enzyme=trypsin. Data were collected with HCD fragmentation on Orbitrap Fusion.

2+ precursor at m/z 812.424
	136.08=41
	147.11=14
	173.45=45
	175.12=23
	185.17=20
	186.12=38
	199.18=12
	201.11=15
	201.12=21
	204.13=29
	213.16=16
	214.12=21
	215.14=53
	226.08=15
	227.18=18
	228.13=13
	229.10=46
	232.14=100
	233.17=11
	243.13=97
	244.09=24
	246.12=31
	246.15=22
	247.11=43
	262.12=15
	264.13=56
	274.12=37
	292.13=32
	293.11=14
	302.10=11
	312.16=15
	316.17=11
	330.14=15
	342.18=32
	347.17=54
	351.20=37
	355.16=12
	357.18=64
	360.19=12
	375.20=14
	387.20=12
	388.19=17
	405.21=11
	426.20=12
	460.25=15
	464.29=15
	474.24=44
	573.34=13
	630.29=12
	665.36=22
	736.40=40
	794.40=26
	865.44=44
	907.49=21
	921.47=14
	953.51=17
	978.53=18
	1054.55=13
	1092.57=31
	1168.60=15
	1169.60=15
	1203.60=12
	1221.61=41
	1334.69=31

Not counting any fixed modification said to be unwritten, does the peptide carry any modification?
No modification to report.

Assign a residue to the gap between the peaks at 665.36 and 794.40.
Taking the difference yields 129.04, in agreement with glutamate (E), residue mass 129.04.

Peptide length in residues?
Peptide length = 14 residues.

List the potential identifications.
IENVNFIESNLFGK [very high, 99%]

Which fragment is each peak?
y1 147.11, y2-H2O 186.12, y2 204.13, a2 215.14, b2 243.13, y3 351.20, b3 357.18, internal NFI 375.20, y4 464.29, y6 665.36, y7 794.40, y8 907.49, y9 1054.55, y10 1168.60, y10 isotope 1169.60

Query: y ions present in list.
y1, y2, y3, y4, y6, y7, y8, y9 and y10.

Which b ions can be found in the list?
b2 and b3.

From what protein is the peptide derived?
Release factor glutamine methyltransferase (prmC, Q8R619), residues 215 to 228.

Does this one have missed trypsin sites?
Zero.